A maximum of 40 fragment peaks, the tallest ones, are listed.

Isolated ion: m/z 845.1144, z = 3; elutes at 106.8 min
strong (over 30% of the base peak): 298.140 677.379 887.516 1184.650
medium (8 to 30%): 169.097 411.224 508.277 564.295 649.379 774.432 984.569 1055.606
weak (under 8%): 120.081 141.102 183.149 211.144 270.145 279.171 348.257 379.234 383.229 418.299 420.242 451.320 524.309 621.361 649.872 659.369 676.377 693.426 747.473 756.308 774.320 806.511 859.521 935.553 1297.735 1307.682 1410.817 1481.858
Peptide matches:
  (+304.21)-DGSIPLPAEILAGGC(+57.02)AGGSQVIF | almost certain, 99%
Mods: a TMTpro tag on the N-terminus and carbamidomethylation on C15 | Molecular formula: C106[13C]7H182N26[15N]2O35S | Calculated monoisotopic mass: 2532.3219 Da | Error: -0.2 ppm | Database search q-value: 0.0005 | From protein: Electrogenic aspartate/glutamate antiporter SLC25A12, mitochondrial (Slc25a12, F1LX07) | Protein positions: 420-442 | Observed mass: 2532.321 Da | Peptide ends: one end was not made by the enzyme
Ion assignments:
- Imm-F, 120.081
- internal-PA-CO, 141.102
- internal-PA, 169.097
- internal-IP-CO, 183.149
- internal-IP, 211.144
- y2, 279.171
- internal-PAE, 298.140
- internal-PLPA, 379.234
- internal-LPAE, 411.224
- b1, 420.242
- internal-PLPAE, 508.277
- internal-PAEIL, 524.309
- b3, 564.295
- internal-PLPAEI, 621.361
- b4-H2O, 659.369
- b4, 677.379
- b5, 774.432
- a6, 859.521
- b6, 887.516
- b7, 984.569
- b8, 1055.606
- b9, 1184.650
- b10, 1297.735
- b11, 1410.817
- b12, 1481.858

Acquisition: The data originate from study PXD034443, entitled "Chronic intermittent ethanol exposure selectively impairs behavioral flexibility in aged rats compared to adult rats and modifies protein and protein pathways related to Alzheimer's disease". The specimen is from Rattus norvegicus. Sample conditions: material: hippocampus; time: aged (70 weeks old at start); tmt mix: ethanol gavage and water gavage rats; fraction: 4. Digestion of the proteins employed trypsin. The instrument was Q Exactive HF.